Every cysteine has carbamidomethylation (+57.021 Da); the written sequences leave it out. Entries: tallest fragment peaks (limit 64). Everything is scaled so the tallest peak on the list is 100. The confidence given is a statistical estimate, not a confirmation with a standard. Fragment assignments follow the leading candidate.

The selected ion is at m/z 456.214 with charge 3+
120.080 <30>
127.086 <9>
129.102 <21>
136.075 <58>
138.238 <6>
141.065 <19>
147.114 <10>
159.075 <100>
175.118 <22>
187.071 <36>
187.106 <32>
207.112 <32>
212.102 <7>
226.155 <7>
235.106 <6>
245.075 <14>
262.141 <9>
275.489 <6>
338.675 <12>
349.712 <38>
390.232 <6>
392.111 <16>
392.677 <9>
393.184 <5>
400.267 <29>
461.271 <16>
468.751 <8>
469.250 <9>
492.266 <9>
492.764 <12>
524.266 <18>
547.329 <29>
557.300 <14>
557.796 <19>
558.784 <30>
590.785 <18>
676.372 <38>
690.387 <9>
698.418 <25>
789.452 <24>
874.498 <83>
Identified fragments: 175.118: y1 +R, 400.267: y3 +PK, 547.329: y4 +F, 676.372: y5 +E, 789.452: y6 +I, 468.751: y7^2 +M(ox), 590.785: y9^2 +DE, 187.071: b2 +DA, 524.266: y8-H2O^2, 558.784: y9-CH4SO^2, 159.075: a2, 392.111: DEM(ox) internal, 120.080: imm F, 469.250: y7^2 M+1
First choice: DADEM(ox)IEFPKR - 99%
Mods: oxidation on M5
Elemental formula: C58H91N15O21S
Calculated mass: 1365.6235 Da
Matched intensity: 45%
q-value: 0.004
From protein: Downstream Of DAF-16 (Regulated by DAF-16) (dod-23, Q20615)
Location: 37-47
Organism: Caenorhabditis elegans
Neutral mass: 1365.620 Da
Order not fixed by the main ion series: D1-A2, D3-E4, P9-K10

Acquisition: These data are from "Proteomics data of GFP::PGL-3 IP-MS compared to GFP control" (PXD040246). The biological source of the sample is Caenorhabditis elegans. The sample: material: embryos; treatment: heat stress (26 °C); extract: GFP-Trap immunoprecipitation. For digestion, trypsin was used. Acquisition: HCD on Orbitrap Exploris 480.